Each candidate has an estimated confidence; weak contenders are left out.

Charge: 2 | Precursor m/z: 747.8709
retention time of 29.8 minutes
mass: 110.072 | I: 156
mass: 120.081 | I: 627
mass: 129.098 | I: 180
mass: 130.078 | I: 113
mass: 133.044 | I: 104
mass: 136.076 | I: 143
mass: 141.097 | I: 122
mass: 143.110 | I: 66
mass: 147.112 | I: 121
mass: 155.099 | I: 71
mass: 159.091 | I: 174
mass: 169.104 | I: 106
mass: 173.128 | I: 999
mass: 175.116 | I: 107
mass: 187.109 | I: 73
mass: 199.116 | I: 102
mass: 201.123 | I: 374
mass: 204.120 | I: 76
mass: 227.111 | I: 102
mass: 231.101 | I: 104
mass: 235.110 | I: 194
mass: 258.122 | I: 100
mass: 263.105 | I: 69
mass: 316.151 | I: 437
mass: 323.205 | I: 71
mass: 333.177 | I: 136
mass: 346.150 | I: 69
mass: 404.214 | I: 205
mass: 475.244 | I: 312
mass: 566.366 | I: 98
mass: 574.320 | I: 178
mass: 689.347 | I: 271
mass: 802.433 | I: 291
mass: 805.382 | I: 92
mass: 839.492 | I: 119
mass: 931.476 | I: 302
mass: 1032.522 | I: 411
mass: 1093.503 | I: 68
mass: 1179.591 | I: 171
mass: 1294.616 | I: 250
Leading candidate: SLDFTELDVAAE[Carbamidomethyl]K
Estimated confidence: moderate
Other contenders: SLDFTELDVAAEK[Carbamidomethyl] - very weak
The fragments leave the site open.
Protein: Angiotensinogen (AGT, P01019)
Neutral mass: 1493.727 Da
Peaks accounted for, taking the likeliest candidate:
imm(F) 120.081
y(1) 147.112
a(2) 173.128
b(2) 201.123
internal-DF-CO 235.110
internal-DF 263.105
b(3) 316.151
y(2) 333.177
y(3) 404.214
y(5) 574.320
y(6) 689.347
y(7) 802.433
y(8) 931.476
y(9) 1032.522
y(10) 1179.591
y(11) 1294.616

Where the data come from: Taxon: Homo sapiens. Experimental condition: material: amniotic fluid. The digesting enzyme was trypsin. MS instrument: Orbitrap Exploris 480.